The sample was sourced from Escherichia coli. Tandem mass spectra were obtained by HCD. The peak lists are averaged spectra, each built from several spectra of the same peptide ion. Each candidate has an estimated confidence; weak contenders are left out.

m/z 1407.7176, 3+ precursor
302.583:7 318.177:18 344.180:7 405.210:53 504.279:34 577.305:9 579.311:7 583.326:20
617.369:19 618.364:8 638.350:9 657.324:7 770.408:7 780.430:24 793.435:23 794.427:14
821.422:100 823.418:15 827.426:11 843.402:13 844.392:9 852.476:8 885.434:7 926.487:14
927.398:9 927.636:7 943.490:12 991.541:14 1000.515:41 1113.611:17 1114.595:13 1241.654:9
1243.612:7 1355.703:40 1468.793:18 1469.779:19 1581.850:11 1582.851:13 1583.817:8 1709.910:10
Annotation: y4 318.177, y5 405.210, y6 504.279, y7 617.369, y8 780.430, y9 943.490, y10 1000.515, y11 1113.611, y12 1241.654, y13 1355.703, y14 1468.793, y15 1581.850, y16 1709.910, b7 770.408, b8 885.434, b12 1243.612, ELT internal 344.180, y7+i 618.364, y14+i 1469.779, y15+i 1582.851
Possible identities: {"INELTAQDMAGVNAAILEQLN[Deamidated]SDVQLINQLGYYIVSGGGK": "low", "INELTAQDMAGVN[Deamidated]AAILEQLNSDVQLINQLGYYIVSGGGK": "low"}
Organism: Escherichia coli